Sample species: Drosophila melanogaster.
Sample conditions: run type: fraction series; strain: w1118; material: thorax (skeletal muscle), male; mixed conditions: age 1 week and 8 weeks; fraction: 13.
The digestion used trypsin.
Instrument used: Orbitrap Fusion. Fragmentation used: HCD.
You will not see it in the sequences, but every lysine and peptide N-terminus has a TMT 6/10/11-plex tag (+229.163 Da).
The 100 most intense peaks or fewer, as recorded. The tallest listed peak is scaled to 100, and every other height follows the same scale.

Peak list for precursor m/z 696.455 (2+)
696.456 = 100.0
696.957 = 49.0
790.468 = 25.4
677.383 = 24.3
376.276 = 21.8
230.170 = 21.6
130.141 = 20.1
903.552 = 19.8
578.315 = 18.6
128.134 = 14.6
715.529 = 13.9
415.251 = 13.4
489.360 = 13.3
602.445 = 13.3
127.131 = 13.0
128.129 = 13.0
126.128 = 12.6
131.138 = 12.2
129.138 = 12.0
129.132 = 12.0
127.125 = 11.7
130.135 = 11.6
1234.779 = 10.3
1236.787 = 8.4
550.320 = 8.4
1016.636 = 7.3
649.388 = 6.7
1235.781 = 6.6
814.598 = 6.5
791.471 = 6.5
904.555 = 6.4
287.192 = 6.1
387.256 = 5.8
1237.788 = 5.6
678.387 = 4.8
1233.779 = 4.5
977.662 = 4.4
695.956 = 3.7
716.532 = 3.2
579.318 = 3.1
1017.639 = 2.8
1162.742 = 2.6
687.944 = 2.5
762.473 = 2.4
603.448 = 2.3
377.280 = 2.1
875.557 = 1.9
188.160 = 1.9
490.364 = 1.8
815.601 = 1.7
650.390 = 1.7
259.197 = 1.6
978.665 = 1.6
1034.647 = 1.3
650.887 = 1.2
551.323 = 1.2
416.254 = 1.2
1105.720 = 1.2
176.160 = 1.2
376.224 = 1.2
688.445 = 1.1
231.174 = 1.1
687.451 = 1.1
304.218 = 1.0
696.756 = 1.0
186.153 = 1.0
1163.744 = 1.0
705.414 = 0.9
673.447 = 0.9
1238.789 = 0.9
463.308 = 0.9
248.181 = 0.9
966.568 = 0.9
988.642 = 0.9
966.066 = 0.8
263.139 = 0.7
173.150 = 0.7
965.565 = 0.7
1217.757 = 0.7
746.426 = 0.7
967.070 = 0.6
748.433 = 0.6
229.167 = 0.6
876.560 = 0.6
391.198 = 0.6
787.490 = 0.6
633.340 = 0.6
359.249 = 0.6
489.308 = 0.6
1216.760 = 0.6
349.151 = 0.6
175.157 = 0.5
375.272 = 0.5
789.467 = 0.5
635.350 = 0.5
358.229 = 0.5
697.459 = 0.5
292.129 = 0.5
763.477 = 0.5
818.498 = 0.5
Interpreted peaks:
y1 +K	376.276
y2 +I	489.360
y3 +L	602.445
y4 +L	715.529
y5 +V	814.598
y6 +Y	977.662
y7 +Q	1105.720
b1 +G	287.192
b2 +Q	415.251
b3 +Y	578.315
b4 +V	677.383
b5 +L	790.468
b6 +L	903.552
b7 +I	1016.636
y1-NH3	359.249
a1	259.197
a2	387.256
a3	550.320
a4	649.388
a5	762.473
a6	875.557
a7	988.642
precursor-H2O++	687.451
precursor-NH3++	687.944
precursor++	696.456
int YV	263.139
int QY	292.129
int YVL	376.224
int QYV	391.198
int YVLL	489.308
cleaved tag	230.170
tag reporter	126.128
tag reporter	127.125
tag reporter	127.131
tag reporter	128.129
tag reporter	128.134
tag reporter	129.132
tag reporter	129.138
tag reporter	130.135
tag reporter	130.141
tag reporter	131.138
cleaved tag isotope	231.174
y1 isotope	377.280
b2 isotope	416.254
y2 isotope	490.364
a3 isotope	551.323
b3 isotope	579.318
y3 isotope	603.448
a4 isotope	650.390
b4 isotope	678.387
precursor-NH3++ isotope	688.445
precursor++ isotope	696.957
precursor++ 2nd isotope	697.459
y4 isotope	716.532
a5 isotope	763.477
b5 isotope	791.471
y5 isotope	815.601
a6 isotope	876.560
b6 isotope	904.555
y6 isotope	978.665
b7 isotope	1017.639
ID: GQYVLLIK - 0.99
PTMs: only the fixed ones
Chemical formula: C61[13C]8H116N12[15N]2O15
Theoretical neutral mass: 1390.8954 Da
Explained intensity: 89%
Bonds covered: 7 of 7
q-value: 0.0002
Precursor neutral mass: 1390.895 Da